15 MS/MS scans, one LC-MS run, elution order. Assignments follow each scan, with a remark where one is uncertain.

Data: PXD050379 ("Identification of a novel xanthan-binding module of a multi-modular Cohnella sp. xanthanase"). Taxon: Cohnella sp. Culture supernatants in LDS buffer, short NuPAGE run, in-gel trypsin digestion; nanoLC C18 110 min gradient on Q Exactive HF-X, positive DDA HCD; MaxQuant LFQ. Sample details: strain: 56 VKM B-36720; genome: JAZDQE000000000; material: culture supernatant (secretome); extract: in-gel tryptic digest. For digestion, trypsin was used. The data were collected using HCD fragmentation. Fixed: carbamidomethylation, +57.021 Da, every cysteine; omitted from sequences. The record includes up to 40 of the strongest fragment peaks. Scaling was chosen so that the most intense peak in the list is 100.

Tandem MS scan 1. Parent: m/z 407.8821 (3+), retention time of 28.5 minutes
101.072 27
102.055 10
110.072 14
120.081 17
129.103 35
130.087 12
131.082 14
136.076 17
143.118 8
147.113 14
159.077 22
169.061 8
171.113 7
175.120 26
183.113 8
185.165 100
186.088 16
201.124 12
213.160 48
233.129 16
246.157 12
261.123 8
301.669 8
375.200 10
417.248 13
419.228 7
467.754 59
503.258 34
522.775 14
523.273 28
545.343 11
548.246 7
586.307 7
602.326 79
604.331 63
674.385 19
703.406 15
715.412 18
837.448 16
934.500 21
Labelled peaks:
- 175.120: y1 +R
- 417.248: y3 +IE
- 545.343: y4 +K
- 674.385: y5 +E
- 837.448: y6 +Y
- 419.228: y6++
- 934.500: y7 +P
- 467.754: y7++
- 159.077: b2 +TG
- 522.775: y8-H2O++
- 523.273: y8-NH3++
- 131.082: a2
- 101.072: Imm-Q
- 102.055: Imm-E
- 136.076: Imm-Y
Ranked matches:
#1 TGQPYEKIER isolated at M+1 | very high, 99%
Calculated mass: 1219.6197 Da
Explained intensity: 34%
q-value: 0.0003

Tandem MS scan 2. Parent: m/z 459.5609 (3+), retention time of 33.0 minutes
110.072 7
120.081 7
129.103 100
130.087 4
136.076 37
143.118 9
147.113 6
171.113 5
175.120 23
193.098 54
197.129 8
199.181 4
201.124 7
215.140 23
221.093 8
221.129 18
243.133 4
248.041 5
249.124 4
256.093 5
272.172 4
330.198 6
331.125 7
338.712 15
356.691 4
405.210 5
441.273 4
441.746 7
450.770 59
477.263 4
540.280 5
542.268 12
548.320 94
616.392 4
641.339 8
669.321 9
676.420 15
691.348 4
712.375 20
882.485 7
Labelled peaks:
- 175.120: y1 +R
- 405.210: y3 +TE
- 542.268: y4 +H
- 641.339: y5 +V
- 712.375: y6 +A
- 356.691: y6++
- 882.485: y8 +GI
- 441.746: y8++
- 477.263: y9++ +A
- 221.093: b2 +GY
- 193.098: a2
- 331.125: DSAG internal
- 110.072: Imm-H
- 136.076: Imm-Y
Ranked matches:
#1 GYDSAGIAVHTER isolated at M+1 | very high, 99%
Calculated mass: 1374.6528 Da
Explained intensity: 32%
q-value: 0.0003

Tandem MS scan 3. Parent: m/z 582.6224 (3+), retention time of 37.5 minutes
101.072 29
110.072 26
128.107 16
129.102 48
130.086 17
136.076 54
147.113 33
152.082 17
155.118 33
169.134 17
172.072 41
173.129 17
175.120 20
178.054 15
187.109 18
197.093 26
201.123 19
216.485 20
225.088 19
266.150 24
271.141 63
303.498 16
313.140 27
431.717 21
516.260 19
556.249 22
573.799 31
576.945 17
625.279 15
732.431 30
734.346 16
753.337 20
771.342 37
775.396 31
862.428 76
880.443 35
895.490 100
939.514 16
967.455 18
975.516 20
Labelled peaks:
- 147.113: y1 +K
- 775.396: y6
- 862.428: y7 +S
- 431.717: y7++
- 975.516: y8 +L
- 556.249: b4
- 771.342: b6 +SQ
- 129.102: y1-H2O
- 130.086: y1-NH3
- 625.279: b5-H2O
- 313.140: b5-H2O++
- 753.337: b6-H2O
- 152.082: a1
- 576.945: parent-NH3+++
- 101.072: Imm-Q
- 110.072: Imm-H
- 136.076: Imm-Y
Ranked matches:
#1 [+42.0106]-HVNYSQLSDDEIRK | very low, 35%
#2 other | moderate, 65%

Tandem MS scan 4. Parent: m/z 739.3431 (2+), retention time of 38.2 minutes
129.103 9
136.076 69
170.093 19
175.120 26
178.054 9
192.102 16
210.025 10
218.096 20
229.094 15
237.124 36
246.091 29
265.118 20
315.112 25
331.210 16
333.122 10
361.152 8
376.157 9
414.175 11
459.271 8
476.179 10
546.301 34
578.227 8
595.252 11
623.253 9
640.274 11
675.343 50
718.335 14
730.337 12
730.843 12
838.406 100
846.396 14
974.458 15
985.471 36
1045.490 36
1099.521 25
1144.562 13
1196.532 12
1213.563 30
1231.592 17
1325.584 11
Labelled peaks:
- 175.120: y1 +R
- 718.335: y6
- 846.396: y7 +Q
- 974.458: y8 +Q
- 1045.490: y9 +A
- 1144.562: y10 +V
- 1231.592: y11 +S
- 246.091: b2 +NM
- 333.122: b3 +S
- 315.112: b3-H2O
- 218.096: a2
- 730.337: parent-NH3++
- 730.843: parent-NH3++ isotope
Ranked matches:
#1 NMSVAQQAEEVDR isolated at M+1 | very high, 99%
Calculated mass: 1475.6675 Da
Explained intensity: 29%
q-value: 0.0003

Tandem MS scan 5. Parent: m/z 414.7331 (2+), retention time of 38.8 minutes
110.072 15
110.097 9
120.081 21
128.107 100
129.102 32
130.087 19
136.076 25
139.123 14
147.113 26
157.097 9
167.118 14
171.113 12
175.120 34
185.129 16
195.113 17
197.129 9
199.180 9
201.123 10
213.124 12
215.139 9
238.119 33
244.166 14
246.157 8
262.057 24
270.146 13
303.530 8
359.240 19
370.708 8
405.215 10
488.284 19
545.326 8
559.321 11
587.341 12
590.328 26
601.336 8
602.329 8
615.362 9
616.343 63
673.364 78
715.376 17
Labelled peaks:
- 175.120: y1 +R
- 246.157: y2 +A
- 359.240: y3 +I
- 488.284: y4 +E
- 559.321: y5 +A
- 616.343: y6 +G
- 673.364: y7 +G
- 213.124: b2 +[+42.0106]-LG
- 270.146: b3 +G
- 195.113: b2-H2O
- 128.107: a1
- 185.129: a2
Ranked matches:
#1 [+42.0106]-LGGAEIAR | high, 85%
#2 other | very low, 15%
Calculated mass: 827.4501 Da
Precursor error: +1.8 ppm
Explained intensity: 48%
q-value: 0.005

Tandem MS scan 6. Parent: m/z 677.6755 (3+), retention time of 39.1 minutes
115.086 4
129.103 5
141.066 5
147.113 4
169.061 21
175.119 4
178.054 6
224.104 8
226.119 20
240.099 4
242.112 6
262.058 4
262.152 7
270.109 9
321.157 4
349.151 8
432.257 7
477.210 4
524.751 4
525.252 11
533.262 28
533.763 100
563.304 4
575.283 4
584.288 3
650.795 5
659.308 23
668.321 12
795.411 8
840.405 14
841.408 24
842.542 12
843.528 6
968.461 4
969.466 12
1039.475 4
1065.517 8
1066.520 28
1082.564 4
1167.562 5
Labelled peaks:
- 147.113: y1 +K
- 129.103: y1-H2O
- 240.099: b2-NH3
Ranked matches:
#1 QQLELQNTNEELEDKAK isolated at M+1 | low, 55%
#2 other | low, 45%

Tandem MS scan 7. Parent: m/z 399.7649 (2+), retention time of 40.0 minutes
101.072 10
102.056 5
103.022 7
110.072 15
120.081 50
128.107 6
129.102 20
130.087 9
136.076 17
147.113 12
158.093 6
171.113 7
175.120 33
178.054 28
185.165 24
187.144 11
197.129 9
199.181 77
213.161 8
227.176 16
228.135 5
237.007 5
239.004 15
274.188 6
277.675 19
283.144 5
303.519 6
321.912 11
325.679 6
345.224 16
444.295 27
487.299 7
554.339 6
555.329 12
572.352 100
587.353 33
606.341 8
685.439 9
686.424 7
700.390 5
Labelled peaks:
- 175.120: y1 +R
- 274.188: y2 +V
- 171.113: b2 +GI
- 228.135: b3 +G
- 158.093: y1-NH3
Ranked matches:
#1 GIGLAIVR | low, 40%
#2 [+42.0106]-KALGLVR | very low, 15%
#3 other | low, 45%
The evidence is split between these peptides.

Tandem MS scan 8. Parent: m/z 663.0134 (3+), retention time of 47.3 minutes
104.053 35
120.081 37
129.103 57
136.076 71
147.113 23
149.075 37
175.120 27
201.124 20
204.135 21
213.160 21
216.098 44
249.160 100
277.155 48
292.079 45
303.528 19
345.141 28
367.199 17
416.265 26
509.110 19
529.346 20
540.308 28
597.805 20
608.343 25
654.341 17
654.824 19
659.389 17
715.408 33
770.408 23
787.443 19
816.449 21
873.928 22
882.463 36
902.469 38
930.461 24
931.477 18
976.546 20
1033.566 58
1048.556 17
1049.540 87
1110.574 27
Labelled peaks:
- 175.120: y1 +R
- 416.265: y4 +ALG
- 529.346: y5 +L
- 715.408: y7 +GE
- 816.449: y8 +T
- 931.477: y9 +D
- 770.408: b8
Ranked matches:
#1 KGDILADGPSTDTGELALGR isolated at M+1 | high, 90%
Calculated mass: 1985.0065 Da
Explained intensity: 13%
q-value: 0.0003

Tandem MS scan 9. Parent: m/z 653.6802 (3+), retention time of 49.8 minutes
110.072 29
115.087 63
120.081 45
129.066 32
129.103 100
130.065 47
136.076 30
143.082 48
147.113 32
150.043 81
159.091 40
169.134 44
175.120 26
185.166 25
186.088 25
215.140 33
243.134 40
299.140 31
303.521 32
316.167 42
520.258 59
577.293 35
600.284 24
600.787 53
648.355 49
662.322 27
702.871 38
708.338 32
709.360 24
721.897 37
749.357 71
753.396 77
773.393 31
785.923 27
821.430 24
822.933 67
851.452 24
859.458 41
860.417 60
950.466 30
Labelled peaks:
- 175.120: y1 +R
- 520.258: y4 +PM[+15.9949]T
- 702.871: y12++
- 753.396: y13++ +T
- 851.452: y15++ +PV
- 143.082: b2 +AA
- 115.087: a2
- 186.088: AGG internal
- 110.072: Imm-H
- 120.081: Imm-F
Ranked matches:
#1 AAGGPVTVSFTTHLVPM[+15.9949]TR isolated at M+1 | high, 85%
#2 other | very low, 15%
Calculated mass: 1957.0091 Da
Explained intensity: 26%
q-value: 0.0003

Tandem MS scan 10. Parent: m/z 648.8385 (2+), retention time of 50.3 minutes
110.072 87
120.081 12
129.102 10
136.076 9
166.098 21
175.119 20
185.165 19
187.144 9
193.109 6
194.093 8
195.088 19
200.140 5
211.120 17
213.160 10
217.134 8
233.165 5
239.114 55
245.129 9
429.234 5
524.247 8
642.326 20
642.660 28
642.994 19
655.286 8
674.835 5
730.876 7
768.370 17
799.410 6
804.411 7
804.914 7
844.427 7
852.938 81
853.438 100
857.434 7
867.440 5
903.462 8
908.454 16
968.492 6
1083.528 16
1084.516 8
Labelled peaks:
- 175.119: y1 +R
- 524.247: y4 +GYE
- 655.286: y5 +M
- 768.370: y6 +I
- 867.440: y7 +V
- 968.492: y8 +T
- 1083.528: y9 +D
- 213.160: b2 +VL
- 429.234: b4 +DT
- 185.165: a2
- 136.076: Imm-Y
Ranked matches:
#1 VLDTVIMGYER isolated at M+1 | very high, 99%
Calculated mass: 1294.6591 Da
Explained intensity: 17%
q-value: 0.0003

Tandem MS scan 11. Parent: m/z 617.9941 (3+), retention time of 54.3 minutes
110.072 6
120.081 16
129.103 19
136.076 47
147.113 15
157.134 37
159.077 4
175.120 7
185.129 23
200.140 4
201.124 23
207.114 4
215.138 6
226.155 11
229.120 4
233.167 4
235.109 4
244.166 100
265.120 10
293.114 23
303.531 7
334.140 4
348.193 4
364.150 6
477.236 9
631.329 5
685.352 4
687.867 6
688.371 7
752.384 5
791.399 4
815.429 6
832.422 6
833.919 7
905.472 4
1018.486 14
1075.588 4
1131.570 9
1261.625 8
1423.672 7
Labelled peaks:
- 147.113: y1 +K
- 244.166: y2 +P
- 815.429: y7
- 1075.588: y9 +FL
- 631.329: y11++ +GE
- 687.867: y12++ +I
- 752.384: y13++ +E
- 833.919: y14++ +Y
- 185.129: b2 +LA
- 348.193: b3 +Y
- 477.236: b4 +E
- 129.103: y1-H2O
- 226.155: y2-H2O
- 157.134: a2
- 201.124: LD-CO internal
- 207.114: AY-CO internal
- 229.120: LD internal
- 235.109: AY internal
- 265.120: YE-CO internal
- 293.114: YE internal
- 334.140: GEF internal
- 364.150: AYE internal
- 120.081: Imm-F
- 136.076: Imm-Y
- 688.371: y12++ isotope
Ranked matches:
#1 LAYEIGEFLDNKVDPK isolated at M+1 | very high, 99%
Calculated mass: 1849.9462 Da
Explained intensity: 81%
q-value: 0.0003

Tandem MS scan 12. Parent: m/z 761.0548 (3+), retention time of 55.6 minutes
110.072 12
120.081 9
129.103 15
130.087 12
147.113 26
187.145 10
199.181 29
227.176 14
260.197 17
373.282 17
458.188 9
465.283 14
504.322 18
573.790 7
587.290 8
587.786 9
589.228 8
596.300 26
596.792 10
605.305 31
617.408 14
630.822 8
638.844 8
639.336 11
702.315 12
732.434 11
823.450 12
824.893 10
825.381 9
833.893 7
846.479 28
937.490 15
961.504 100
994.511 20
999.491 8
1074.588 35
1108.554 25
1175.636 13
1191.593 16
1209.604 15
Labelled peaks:
- 999.491: y8
- 110.072: Imm-H
- 120.081: Imm-F
Ranked matches:
#1 DAEHAANLFALKEFGNIYTR isolated at M+1 | low, 55%
#2 ERVYESSKTELGHFFGGPLK | very low, 5%
#3 other | low, 40%
The evidence is split between these peptides.

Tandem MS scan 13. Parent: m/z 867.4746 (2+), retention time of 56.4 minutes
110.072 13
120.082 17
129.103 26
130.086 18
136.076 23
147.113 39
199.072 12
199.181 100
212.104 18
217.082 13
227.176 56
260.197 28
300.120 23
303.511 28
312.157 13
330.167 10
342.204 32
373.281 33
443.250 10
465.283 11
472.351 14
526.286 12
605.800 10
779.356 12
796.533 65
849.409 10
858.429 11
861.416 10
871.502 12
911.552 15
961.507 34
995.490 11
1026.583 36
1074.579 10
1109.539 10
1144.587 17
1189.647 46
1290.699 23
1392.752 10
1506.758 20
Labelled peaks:
- 147.113: y1 +K
- 260.197: y2 +I
- 373.281: y3 +L
- 472.351: y4 +V
- 796.533: y7 +PNL
- 911.552: y8 +D
- 1026.583: y9 +D
- 1189.647: y10 +Y
- 1290.699: y11 +T
- 1506.758: y13 +DT
- 227.176: b2 +LL
- 342.204: b3 +D
- 443.250: b4 +T
- 129.103: y1-H2O
- 130.086: y1-NH3
- 526.286: b5-H2O
- 199.181: a2
- 199.072: DT-H2O internal
- 212.104: PN internal
- 217.082: DT internal
- 312.157: LDT-H2O internal
- 330.167: LDT internal
- 136.076: Imm-Y
Ranked matches:
#1 LLDTTYDDPNLVLIK isolated at M+1 | very high, 99%
Calculated mass: 1731.9295 Da
Explained intensity: 73%
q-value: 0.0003

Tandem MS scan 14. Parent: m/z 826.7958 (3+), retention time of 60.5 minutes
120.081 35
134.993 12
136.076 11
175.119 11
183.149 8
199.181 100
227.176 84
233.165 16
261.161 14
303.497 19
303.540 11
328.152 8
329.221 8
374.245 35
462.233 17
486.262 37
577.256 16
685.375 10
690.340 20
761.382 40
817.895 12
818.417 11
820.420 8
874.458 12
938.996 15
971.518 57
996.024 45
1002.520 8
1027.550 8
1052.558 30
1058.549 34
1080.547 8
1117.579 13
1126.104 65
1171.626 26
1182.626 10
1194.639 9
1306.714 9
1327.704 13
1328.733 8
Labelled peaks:
- 175.119: y1 +R
- 462.233: y4 +EAS
- 577.256: y5 +D
- 690.340: y6 +L
- 761.382: y7 +A
- 874.458: y8 +I
- 971.518: y9 +P
- 486.262: y9++
- 1058.549: y10 +S
- 1171.626: y11 +L
- 1327.704: y13 +GV
- 938.996: y18++
- 996.024: y19++ +N
- 1052.558: y20++ +L
- 1126.104: y21++ +F
- 1182.626: y22++ +L
- 227.176: b2 +IL
- 374.245: b3 +F
- 1306.714: b12
- 1117.579: y21-NH3++
- 199.181: a2
- 233.165: LF-CO internal
- 261.161: LF internal
- 120.081: Imm-F
Ranked matches:
#1 ILFLNNAINHGVLSPIALDEASR isolated at M+1 | very high, 99%
Calculated mass: 2476.3438 Da
Explained intensity: 83%
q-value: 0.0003

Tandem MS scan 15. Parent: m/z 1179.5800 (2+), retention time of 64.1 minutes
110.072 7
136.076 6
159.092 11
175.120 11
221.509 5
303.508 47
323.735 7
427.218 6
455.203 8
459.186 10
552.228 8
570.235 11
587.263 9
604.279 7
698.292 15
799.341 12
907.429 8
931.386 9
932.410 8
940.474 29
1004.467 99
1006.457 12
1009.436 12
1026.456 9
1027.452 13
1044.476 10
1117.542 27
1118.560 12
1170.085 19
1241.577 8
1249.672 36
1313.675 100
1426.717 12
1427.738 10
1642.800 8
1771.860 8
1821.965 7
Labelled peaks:
- 175.120: y1 +R
- 907.429: y7
- 1004.467: y8 +P
- 1117.542: y9 +L
- 1313.675: y11 +PV
- 1642.800: y14 +TDL
- 587.263: b6
- 931.386: b9 +QTD
- 1044.476: b10 +L
- 940.474: y8-CH4SO
- 1249.672: y11-CH4SO
- 455.203: b5-H2O
- 570.235: b6-NH3
- 698.292: b7-NH3
- 799.341: b8-NH3
- 1026.456: b10-H2O
- 1027.452: b10-NH3
- 1170.085: parent-H2O++
- 427.218: TDLP internal
- 459.186: NQTD internal
- 136.076: Imm-Y
- 159.092: Imm-W
Ranked matches:
#1 AGGTWNQTDLPVLPGFYM[+15.9949]AFR isolated at M+1 | moderate, 80%
#2 AGGTWNQTDLPVLP[+15.9949]GFYMAFR isolated at M+1 | very low, 10%
Positional isomers that this scan does not fully resolve.